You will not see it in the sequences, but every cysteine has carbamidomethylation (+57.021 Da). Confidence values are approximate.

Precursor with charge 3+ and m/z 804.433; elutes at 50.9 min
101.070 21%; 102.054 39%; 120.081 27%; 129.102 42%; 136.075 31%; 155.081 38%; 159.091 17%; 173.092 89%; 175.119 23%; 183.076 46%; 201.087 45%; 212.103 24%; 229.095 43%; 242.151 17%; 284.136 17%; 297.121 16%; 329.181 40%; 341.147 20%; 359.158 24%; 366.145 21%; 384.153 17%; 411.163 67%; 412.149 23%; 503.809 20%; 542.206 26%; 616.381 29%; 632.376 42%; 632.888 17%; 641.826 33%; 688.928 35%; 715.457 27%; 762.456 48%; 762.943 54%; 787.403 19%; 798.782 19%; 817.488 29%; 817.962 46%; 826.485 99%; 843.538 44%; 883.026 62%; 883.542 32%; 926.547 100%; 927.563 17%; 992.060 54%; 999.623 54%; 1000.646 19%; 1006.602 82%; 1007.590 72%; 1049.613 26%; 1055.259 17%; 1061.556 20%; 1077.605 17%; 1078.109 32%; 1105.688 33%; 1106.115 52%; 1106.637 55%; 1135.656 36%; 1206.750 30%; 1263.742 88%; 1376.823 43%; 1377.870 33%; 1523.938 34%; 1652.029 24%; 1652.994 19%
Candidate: EAGGNMSIQFLGTVYKVNILTR (almost certain, 99%)
Modifications: none
Monoisotopic mass: 2410.2679 Da
Intensity explained: 66%
Bond coverage: 16 of 21
Organism: Homo sapiens
Measured neutral mass: 2410.277 Da
Assigned peaks:
101.070 21% (immonium Q); 102.054 39% (a1); 120.081 27% (immonium F); 129.102 42% (none); 136.075 31% (immonium Y); 155.081 38% (none); 159.091 17% (none); 173.092 89% (a2); 175.119 23% (y1); 183.076 46% (b2-H2O); 201.087 45% (b2); 212.103 24% (none); 229.095 43% (internal-GGN); 242.151 17% (internal-IQ); 284.136 17% (none); 297.121 16% (b4-H2O); 329.181 40% (internal-SIQ); 341.147 20% (none); 359.158 24% (none); 366.145 21% (none); 384.153 17% (none); 411.163 67% (b5-H2O); 412.149 23% (b5-NH3); 503.809 20% (y8++); 542.206 26% (b6-H2O); 616.381 29% (y5); 632.376 42% (y11++); 632.888 17% (none); 641.826 33% (none); 688.928 35% (y12++); 715.457 27% (y6); 762.456 48% (y13++); 762.943 54% (none); 787.403 19% (none); 798.782 19% (none); 817.488 29% (y14-H2O++); 817.962 46% (y14-NH3++); 826.485 99% (y14++); 843.538 44% (y7); 883.026 62% (y15++); 883.542 32% (none); 926.547 100% (y16++); 927.563 17% (none); 992.060 54% (y17++); 999.623 54% (none); 1000.646 19% (none); 1006.602 82% (y8); 1007.590 72% (none); 1049.613 26% (none); 1055.259 17% (none); 1061.556 20% (none); 1077.605 17% (y19++); 1078.109 32% (y19++ 13C); 1105.688 33% (y9); 1106.115 52% (y20++); 1106.637 55% (none); 1135.656 36% (none); 1206.750 30% (y10); 1263.742 88% (y11); 1376.823 43% (y12); 1377.870 33% (none); 1523.938 34% (none); 1652.029 24% (none); 1652.994 19% (none)

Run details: Taxon: Homo sapiens. Protein digestion was performed with trypsin. The method of fragmentation was HCD.